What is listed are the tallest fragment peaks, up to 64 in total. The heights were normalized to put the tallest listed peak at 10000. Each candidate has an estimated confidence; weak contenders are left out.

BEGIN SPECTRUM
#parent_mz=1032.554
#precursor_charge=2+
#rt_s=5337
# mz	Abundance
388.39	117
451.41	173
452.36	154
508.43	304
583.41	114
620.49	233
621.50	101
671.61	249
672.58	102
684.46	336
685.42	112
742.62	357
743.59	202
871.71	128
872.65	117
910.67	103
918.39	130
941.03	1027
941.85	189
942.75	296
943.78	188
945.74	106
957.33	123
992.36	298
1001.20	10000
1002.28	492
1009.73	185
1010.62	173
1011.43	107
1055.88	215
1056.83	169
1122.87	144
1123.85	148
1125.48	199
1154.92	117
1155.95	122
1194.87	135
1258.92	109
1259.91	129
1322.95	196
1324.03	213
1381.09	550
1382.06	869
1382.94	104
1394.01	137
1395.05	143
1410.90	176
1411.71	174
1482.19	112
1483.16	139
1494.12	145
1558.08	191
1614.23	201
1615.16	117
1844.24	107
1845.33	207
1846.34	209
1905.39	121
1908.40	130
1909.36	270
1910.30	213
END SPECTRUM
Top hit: (tmtpro)-M(ox)MTPEVLAEAYGK(tmtpro) (prob. 0.80); or (tmtpro)-MM(ox)TPEVLAEAYGK(tmtpro) (prob. 0.10)
Species: Homo sapiens
Peak labels for the first candidate:
508.43 y2
671.61 y3
672.58 y3 isotope
684.46 b3
685.42 b3 isotope
742.62 y4
743.59 y4 isotope
942.75 y6
943.78 y6 isotope
1055.88 y7
1056.83 y7 isotope
1381.09 y10
1614.23 b12
1615.16 b12 isotope

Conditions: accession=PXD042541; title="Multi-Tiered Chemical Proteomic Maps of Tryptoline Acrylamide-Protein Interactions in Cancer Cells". Species: Homo sapiens. Sample details: strain: Ramos; material: cells. The proteins were cleaved with trypsin. Tandem mass spectra were obtained by CID. The fragment scans are low resolution (about ±0.5 m/z).